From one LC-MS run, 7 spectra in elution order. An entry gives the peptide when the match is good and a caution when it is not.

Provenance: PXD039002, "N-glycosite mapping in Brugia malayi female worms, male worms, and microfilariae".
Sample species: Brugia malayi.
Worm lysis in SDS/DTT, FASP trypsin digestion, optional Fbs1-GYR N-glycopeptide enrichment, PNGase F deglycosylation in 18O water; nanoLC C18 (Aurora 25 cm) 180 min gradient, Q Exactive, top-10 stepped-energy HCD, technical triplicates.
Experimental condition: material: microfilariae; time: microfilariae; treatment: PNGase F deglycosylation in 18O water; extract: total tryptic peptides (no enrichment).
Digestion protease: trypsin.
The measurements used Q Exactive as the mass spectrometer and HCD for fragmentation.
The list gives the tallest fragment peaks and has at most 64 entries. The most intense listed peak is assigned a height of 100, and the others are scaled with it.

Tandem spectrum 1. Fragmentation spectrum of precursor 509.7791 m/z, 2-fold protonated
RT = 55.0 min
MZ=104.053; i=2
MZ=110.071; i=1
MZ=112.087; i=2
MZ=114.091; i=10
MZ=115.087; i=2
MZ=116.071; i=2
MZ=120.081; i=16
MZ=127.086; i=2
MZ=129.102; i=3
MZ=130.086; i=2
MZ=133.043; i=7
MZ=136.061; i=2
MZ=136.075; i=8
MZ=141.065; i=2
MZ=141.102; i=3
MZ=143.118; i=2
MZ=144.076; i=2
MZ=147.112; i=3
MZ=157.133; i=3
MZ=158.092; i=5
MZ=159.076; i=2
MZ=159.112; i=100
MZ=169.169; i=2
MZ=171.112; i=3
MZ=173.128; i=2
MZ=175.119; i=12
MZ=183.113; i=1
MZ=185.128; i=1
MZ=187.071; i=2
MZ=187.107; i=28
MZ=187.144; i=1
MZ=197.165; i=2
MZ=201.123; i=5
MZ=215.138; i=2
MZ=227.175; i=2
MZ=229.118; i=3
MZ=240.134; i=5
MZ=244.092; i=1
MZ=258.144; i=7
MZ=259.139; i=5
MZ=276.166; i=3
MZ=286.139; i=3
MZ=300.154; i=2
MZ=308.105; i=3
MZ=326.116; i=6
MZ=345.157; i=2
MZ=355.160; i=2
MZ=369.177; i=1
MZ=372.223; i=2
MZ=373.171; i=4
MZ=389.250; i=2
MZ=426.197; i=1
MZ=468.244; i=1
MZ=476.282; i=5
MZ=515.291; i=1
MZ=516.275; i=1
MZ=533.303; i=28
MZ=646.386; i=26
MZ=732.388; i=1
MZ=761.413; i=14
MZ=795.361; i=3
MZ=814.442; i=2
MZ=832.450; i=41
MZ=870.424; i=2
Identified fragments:
y1 +R 175.12
y2 +T 276.17
y3 +L 389.25
y4 +S 476.28
y5 +G 533.30
y6 +L 646.39
y7 +D 761.41
y8 +A 832.45
b2 +SV 187.11
b3 +A 258.14
b4 +D 373.17
y1-NH3 158.09
y2-NH3 259.14
y3-NH3 372.22
y5-H2O 515.29
y5-NH3 516.28
y8-H2O 814.44
b3-H2O 240.13
b4-H2O 355.16
b5-H2O 468.24
a2 159.11
int VA-CO 143.12
int AD-CO 159.08
int VA 171.11
int SL-CO 173.13
int SL-H2O 183.11
int AD 187.07
int LT-CO 187.14
int SL 201.12
int LT 215.14
int DL 229.12
int VAD 286.14
int ADL 300.15
imm. R-NH3 112.09
Possible peptides:
  SVADLGSLTR, 99%
Calculated monoisotopic mass: 1017.5455 Da | Precursor error: -1.8 ppm | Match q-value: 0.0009 | Peptide ends: one end was not made by the enzyme | Order not shown by the fragments: S1-V2

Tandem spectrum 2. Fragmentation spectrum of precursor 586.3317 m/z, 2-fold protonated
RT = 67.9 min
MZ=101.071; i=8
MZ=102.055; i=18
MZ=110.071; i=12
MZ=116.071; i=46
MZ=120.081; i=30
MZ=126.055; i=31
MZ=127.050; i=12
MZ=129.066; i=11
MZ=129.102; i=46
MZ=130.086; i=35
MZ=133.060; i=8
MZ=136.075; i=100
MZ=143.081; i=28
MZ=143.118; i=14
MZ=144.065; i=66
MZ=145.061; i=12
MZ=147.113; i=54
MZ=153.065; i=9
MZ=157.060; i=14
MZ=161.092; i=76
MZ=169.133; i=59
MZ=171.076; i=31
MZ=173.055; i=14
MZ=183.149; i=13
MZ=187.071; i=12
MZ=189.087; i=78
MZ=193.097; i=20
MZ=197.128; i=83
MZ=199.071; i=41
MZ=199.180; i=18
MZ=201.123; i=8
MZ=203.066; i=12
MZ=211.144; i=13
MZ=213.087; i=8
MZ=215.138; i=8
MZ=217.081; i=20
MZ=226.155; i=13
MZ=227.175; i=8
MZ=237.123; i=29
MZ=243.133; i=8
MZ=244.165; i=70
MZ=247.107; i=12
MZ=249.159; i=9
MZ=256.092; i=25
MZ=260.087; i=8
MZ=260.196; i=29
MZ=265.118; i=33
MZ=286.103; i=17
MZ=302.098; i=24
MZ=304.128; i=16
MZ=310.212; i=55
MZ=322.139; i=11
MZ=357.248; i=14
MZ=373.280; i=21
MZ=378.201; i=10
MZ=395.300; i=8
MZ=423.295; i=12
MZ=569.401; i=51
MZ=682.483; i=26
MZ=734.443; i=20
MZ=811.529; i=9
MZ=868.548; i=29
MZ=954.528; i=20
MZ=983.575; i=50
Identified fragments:
y1 +K 147.11
y2 +L 260.20
y3 +I 373.28
y5 +PV 569.40
y6 +L 682.48
y7 +E 811.53
y8 +G 868.55
y9 +N(+0.98) 983.58
b2 +TS 189.09
y1-H2O 129.10
y1-NH3 130.09
b2-H2O 171.08
b3-H2O 286.10
a2 161.09
int SN(+0.98)G 260.09
int N(+0.98)GE 302.10
int LPV 310.21
int LPVI 423.30
imm. E 102.06
Possible peptides:
  TSN(+0.98)GELPVILK, 99%
Calculated monoisotopic mass: 1170.6496 Da | Precursor error: -0.6 ppm | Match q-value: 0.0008 | Order not shown by the fragments: T1-S2, P7-V8

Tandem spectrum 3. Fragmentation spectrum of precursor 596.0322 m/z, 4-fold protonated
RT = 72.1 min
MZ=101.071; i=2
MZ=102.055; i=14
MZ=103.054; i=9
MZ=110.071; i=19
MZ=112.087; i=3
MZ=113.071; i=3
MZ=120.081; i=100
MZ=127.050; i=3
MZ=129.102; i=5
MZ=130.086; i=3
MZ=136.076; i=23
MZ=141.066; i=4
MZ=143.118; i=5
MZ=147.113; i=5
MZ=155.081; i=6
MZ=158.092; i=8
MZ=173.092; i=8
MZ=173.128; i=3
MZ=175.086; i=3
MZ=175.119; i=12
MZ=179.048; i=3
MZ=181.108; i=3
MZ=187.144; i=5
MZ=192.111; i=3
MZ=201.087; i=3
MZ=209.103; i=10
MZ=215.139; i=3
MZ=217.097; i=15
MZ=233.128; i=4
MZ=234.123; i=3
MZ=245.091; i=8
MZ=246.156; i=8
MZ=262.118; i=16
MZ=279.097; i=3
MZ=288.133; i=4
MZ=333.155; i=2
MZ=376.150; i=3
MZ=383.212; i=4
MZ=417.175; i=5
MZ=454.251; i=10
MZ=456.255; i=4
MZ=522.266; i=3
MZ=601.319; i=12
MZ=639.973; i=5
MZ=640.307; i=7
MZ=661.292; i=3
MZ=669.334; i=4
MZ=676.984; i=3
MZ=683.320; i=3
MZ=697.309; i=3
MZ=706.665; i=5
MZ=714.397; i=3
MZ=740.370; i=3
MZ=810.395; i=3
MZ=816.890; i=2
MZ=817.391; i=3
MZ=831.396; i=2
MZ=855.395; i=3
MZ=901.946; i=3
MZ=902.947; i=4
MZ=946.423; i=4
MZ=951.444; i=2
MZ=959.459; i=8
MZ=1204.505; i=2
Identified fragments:
y1 +R 175.12
y2 +A 246.16
y3 +H 383.21
y3++ 192.11
y4 +A 454.25
y5 +F 601.32
y6 +L 714.40
y13++ 816.89
y15++ +GI 901.95
y16++ +N(+0.98) 959.46
y16+++ 639.97
y18+++ +AE 706.67
b2 +FN 262.12
b3 +A 333.16
y1-NH3 158.09
b2-NH3 245.09
a2 234.12
int AE-CO 173.09
int AH-CO 181.11
int AE 201.09
int AH 209.10
int YD 279.10
int PYD 376.15
int GIER 456.26
imm. E 102.06
imm. H 110.07
imm. R-NH3 112.09
imm. F 120.08
imm. Y 136.08
y16+++ isotope 640.31
y13++ isotope 817.39
Possible peptides:
  FNAEN(+0.98)GIERPYDEELFAHAR isolated at M+2, 90%
Calculated monoisotopic mass: 2378.0927 Da | Species: Brugia malayi | Order not shown by the fragments: F1-N2, G6-I7, E8-E14

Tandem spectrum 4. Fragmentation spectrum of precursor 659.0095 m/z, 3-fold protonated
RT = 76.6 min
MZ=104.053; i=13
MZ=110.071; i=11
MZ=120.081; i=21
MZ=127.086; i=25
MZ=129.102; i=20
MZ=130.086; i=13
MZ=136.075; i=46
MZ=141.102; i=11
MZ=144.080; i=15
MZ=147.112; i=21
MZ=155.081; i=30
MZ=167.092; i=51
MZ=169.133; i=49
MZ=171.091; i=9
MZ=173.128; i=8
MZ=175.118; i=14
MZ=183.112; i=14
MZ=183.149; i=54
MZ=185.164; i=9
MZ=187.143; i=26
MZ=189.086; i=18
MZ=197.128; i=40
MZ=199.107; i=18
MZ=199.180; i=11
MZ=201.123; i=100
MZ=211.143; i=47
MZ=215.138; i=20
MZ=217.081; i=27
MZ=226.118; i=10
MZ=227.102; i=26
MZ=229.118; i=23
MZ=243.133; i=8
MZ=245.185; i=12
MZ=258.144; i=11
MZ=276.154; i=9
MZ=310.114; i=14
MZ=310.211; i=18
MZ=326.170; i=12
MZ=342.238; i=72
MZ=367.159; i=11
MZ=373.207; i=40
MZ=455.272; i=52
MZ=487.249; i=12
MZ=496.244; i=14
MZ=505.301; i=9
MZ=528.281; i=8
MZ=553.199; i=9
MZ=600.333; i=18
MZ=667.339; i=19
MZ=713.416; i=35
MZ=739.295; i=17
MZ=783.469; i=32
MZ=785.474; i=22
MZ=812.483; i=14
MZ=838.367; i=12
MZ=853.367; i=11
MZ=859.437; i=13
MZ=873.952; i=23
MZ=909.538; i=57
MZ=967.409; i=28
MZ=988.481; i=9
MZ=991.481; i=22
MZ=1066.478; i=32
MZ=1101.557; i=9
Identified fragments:
y1 +K 147.11
y2 +E 276.15
y3 +P 373.21
y4 +N 487.25
y5 +L 600.33
y6 +I 713.42
y7 +V 812.48
y8 +P 909.54
y8++ 455.27
y15++ 873.95
b2 +DL 229.12
b7 853.37
b8 +N 967.41
b9 +V 1066.48
y1-H2O 129.10
y1-NH3 130.09
y2-H2O 258.14
a2 201.12
int PVI 310.21
int DH(+57.02)EN 553.20
imm. H 110.07
Possible peptides:
  DLSVDH(+57.02)ENVPVILNPEK, 65%
  DLSVDHE(+57.02)NVPVILNPEK, 5%
  another sequence or form, 30%
Same sequence; the site is what is uncertain.

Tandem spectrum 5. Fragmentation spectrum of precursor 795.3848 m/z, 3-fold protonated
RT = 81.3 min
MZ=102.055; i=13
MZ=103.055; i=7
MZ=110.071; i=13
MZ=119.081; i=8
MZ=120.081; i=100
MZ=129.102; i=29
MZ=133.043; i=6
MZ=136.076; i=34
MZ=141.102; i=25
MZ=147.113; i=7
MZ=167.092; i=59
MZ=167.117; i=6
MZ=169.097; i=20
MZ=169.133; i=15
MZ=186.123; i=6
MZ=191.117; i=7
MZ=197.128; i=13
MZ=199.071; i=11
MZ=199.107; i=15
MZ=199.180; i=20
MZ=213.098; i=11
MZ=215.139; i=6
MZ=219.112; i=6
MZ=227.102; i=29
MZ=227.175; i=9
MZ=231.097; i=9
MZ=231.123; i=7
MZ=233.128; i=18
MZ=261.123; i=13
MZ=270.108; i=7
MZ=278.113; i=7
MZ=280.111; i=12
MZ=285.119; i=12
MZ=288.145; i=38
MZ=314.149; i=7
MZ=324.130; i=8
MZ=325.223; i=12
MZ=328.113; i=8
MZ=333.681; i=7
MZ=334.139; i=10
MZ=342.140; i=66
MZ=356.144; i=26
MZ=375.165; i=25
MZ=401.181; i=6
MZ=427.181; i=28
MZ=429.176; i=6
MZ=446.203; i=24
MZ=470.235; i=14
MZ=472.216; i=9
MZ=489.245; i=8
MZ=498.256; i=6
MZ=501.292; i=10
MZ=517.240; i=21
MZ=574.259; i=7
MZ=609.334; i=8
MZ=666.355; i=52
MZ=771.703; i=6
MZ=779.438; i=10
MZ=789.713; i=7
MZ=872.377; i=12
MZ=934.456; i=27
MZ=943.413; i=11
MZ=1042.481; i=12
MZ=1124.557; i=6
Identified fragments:
y2 +H(+57.02)E 342.14
y3 +K 470.24
y5 +PV 666.36
y5++ 333.68
y6 +I 779.44
y9 +DTE 1124.56
y16++ 934.46
y20+++ 771.70
b2 +AP 169.10
b4 +YN 446.20
b5 +A 517.24
b8 +PEE 872.38
b9 +A 943.41
b10 +V 1042.48
y2-H2O 324.13
b3-H2O 314.15
b4-NH3 429.18
a2 141.10
a5 489.25
p-NH3+++ 789.71
int PV-CO 169.13
int FA-CO 191.12
int PV 197.13
int PE-CO 199.11
int FA 219.11
int PE 227.10
int TE 231.10
int PY-CO 233.13
int PY 261.12
int YN 278.11
int PVK 325.22
int FAD 334.14
int PEE 356.14
int PYN 375.17
int APEE 427.18
imm. E 102.06
imm. H 110.07
imm. F 120.08
imm. Y 136.08
Possible peptides:
  APYNAPEEAVFADTEIPVKH(+57.02)E, 70%
  APYNAPEEAVFADTEIPVKHE(+57.02), 5%
  another sequence or form, 25%
Same sequence; the site is what is uncertain.

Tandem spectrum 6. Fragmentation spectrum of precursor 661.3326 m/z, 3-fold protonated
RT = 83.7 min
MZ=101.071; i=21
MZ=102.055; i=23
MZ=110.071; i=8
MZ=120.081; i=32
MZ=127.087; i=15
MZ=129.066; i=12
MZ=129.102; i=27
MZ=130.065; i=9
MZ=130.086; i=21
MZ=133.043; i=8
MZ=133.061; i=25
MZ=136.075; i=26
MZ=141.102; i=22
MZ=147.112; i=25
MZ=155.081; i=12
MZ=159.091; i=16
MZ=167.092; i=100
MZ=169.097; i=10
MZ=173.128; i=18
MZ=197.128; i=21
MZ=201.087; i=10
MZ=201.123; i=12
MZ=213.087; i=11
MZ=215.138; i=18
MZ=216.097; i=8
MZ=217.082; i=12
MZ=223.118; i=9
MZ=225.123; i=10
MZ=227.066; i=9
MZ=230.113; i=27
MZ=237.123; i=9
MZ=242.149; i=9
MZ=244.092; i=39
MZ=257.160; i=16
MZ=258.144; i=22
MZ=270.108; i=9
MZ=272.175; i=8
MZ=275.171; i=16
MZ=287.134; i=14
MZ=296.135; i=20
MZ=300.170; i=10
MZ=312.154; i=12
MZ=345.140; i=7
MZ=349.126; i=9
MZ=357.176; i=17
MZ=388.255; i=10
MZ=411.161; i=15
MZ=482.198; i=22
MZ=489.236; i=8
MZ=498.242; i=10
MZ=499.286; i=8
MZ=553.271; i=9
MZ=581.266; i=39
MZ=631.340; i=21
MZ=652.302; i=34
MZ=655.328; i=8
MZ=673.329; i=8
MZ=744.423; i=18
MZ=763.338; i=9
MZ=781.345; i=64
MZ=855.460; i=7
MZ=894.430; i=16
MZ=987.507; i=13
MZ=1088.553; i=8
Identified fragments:
y1 +K 147.11
y2 +Q 275.17
y3 +I 388.26
y5 +DQ 631.34
y6 +L 744.42
y8 +DQ 987.51
y9 +T 1088.55
b2 +H(+57.02)T 296.14
b3 +D 411.16
b4 +A 482.20
b5 +V 581.27
b6 +A 652.30
b7 +E 781.35
b8 +L 894.43
b9++ +T 498.24
y1-H2O 129.10
y1-NH3 130.09
y2-H2O 257.16
y2-NH3 258.14
y4-NH3 499.29
y7-NH3 855.46
b7-H2O 763.34
b9-H2O++ 489.24
a1 167.09
a5 553.27
p-H2O+++ 655.33
int LT-H2O 197.13
int AE 201.09
int LT 215.14
int DQ-CO 216.10
int TD 217.08
int QL 242.15
int DQ 244.09
int TDQ 345.14
int DQL 357.18
imm. Q 101.07
imm. E 102.06
imm. H 110.07
Possible peptides:
  H(+57.02)TDAVAELTDQLDQIQK, 55%
  (+57.02)-HTDAVAELTDQLDQIQK, 15%
  another sequence or form, 30%
Same sequence; the site is what is uncertain.

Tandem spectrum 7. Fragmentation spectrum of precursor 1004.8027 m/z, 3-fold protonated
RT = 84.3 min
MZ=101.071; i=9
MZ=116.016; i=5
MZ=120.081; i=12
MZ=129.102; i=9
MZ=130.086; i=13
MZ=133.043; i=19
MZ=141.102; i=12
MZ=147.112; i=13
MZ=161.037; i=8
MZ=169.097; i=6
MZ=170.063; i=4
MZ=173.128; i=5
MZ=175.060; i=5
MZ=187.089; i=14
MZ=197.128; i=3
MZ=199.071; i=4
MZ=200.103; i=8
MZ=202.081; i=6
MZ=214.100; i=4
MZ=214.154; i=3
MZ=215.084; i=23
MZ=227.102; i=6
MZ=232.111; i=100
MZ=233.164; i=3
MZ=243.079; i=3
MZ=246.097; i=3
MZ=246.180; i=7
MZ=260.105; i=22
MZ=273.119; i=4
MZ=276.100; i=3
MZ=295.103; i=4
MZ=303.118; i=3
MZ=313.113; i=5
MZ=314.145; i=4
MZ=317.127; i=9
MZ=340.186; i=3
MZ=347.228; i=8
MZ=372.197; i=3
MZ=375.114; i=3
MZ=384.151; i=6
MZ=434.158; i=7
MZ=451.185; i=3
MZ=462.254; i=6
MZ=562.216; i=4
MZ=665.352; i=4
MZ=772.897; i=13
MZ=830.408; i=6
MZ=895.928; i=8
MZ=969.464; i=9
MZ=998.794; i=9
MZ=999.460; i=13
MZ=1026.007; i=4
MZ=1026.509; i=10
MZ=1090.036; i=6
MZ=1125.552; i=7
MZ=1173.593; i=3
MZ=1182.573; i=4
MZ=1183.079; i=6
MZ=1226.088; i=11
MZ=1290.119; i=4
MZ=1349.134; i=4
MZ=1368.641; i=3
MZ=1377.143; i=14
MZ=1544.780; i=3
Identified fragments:
y1 +K 147.11
y2 +V 246.18
y3 +T 347.23
y4 +D 462.25
y11 1173.59
y12++ +R 665.35
y15 +GSA 1544.78
y15++ 772.90
y16++ +D 830.41
y17++ +M 895.93
y18++ +F 969.46
y19++ +L 1026.01
y20++ +Q 1090.04
y21++ +A 1125.55
y22++ +N 1182.57
y23++ +S 1226.09
y24++ +Q 1290.12
b2 +C(+57.02)V 260.11
b3 +G 317.13
y1-H2O 129.10
y1-NH3 130.09
a1 133.04
a2 232.11
int AQ 200.10
int SN 202.08
int PE 227.10
int SNA 273.12
int NAQ 314.15
int PEI 340.19
int GSAR 372.20
int SGDD 375.11
imm. Q 101.07
imm. F 120.08
y19++ isotope 1026.51
y22++ isotope 1183.08
Possible peptides:
  C(+57.02)VGN(+0.98)QSNAQLFMDGSARPEILSGDDTVK isolated at M+2, 85%
  another sequence or form, 15%
Calculated monoisotopic mass: 3009.3808 Da | Species: Brugia malayi | Order not shown by the fragments: C1-V2, G14-A16, P18-D24